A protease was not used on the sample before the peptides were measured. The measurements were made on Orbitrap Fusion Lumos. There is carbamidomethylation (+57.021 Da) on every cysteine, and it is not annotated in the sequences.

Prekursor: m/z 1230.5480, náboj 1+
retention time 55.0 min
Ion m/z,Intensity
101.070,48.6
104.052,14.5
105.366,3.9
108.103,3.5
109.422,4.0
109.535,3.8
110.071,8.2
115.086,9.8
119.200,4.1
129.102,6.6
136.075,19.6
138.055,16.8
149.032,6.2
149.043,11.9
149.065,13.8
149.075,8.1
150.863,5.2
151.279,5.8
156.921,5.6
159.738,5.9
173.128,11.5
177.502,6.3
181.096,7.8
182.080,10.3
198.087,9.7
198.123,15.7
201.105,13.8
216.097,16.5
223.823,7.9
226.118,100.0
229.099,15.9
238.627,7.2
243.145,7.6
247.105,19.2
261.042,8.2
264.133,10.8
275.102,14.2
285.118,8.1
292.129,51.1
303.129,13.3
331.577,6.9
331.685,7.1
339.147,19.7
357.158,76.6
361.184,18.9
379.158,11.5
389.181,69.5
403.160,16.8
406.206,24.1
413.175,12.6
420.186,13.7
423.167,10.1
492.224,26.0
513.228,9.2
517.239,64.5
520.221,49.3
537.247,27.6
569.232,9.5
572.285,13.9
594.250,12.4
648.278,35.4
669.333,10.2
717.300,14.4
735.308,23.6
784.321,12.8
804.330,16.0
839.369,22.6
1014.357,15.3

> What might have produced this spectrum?
MPQYQSSQVY
Chance of being right: 0.99

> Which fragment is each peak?
101.070 (imm(Q)), 104.052 (imm(M)), 136.075 (imm(Y)), 182.080 (y1), 201.105 (a2), 229.099 (b2), 285.118 (internal QSS-H2O), 303.129 (internal QSS), 357.158 (b3), 379.158 (internal YQS), 389.181 (internal PQY), 420.186 (internal QYQ), 492.224 (a4), 517.239 (internal PQYQ), 520.221 (b4), 648.278 (b5), 717.300 (b6-H2O), 735.308 (b6), 804.330 (b7-H2O)